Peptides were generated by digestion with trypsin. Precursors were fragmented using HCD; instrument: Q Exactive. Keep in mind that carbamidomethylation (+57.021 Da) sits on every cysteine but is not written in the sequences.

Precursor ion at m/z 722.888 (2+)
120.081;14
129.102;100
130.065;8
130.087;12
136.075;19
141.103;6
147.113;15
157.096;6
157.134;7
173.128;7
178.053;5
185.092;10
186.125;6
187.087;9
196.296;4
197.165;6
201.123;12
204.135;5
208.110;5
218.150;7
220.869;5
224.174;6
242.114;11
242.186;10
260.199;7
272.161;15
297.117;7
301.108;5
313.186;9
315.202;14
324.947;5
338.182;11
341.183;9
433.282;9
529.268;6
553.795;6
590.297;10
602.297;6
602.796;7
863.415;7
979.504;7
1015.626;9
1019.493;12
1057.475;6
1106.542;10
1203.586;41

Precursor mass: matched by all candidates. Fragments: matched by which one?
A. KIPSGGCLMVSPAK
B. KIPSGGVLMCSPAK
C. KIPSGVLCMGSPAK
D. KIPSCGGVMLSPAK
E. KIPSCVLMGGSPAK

KIPSGVLCMGSPAK (C). The b and y ion matches total 8 for A, 8 for B, 10 for C, 8 for D and 8 for E.

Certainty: very high, 99%
Assigned peaks:
129.102  y1-H2O
1203.586  y12
147.113  y1
315.202  y3
130.087  y1-NH3
201.123  y2-NH3
1019.493  y10
242.114  int. PSG
242.186  b2
590.297  y6
1106.542  y11
341.183  int. PSGV
218.150  y2
602.796  y12^2 isotope
863.415  y8
602.297  y12^2
224.174  b2-H2O